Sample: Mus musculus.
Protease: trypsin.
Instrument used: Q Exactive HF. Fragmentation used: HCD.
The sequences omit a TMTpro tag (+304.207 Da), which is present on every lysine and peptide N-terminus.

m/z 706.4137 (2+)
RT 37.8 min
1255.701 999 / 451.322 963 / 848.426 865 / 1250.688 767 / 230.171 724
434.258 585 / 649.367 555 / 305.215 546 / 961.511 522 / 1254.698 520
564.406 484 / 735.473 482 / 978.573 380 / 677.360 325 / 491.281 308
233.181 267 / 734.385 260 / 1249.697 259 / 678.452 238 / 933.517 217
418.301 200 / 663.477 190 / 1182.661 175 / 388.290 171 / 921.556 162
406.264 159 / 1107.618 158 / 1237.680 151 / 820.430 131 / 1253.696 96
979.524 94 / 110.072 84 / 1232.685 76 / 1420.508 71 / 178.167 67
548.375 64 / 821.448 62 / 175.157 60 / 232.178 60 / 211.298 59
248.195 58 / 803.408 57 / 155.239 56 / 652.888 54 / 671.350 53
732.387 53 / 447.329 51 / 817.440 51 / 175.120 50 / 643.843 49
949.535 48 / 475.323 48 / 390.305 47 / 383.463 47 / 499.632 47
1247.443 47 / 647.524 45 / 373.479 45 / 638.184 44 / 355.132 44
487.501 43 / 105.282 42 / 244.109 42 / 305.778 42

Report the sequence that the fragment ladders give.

Precursor: m/z 706.4137; charge: 2+; neutral mass: 1410.813 Da.

y series (read from the C-terminus; start 19.018, water plus a proton):
y1 451.322: +432.304 = K(+304.21)
y2 564.406: +113.084 = L/I
y3 678.452: +114.046 = N
y4 735.473: +57.021 = G
y5 921.556: +186.083 = W
y6 978.573: +57.017 = G
Remainder from the last y ion to MH+: 433.25 = E with the terminal +304.21

Here is the b series, read from the N-terminus and starting from a proton (1.007):
b1 434.258: +433.251 = E with the terminal +304.21
b2 491.281: +57.023 = G
b3 677.360: +186.079 = W
b4 734.385: +57.025 = G
b5 848.426: +114.041 = N
b6 961.511: +113.085 = L/I
Taking water and the last b ion from MH+ leaves 432.30 = K(+304.21)

Peptide: EGWGNLK | calculated mass: 1410.812 Da. The steps do not tell L from I, so the letters chosen there are not shown by the ladders.

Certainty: probable
Peaks accounted for:
451.322	y1
564.406	y2
678.452	y3
735.473	y4
921.556	y5
978.573	y6
434.258	b1
491.281	b2
677.360	b3
734.385	b4
848.426	b5
961.511	b6
406.264	a1
649.367	a3
820.430	a5
933.517	a6
244.109	GW internal
305.215	whole tag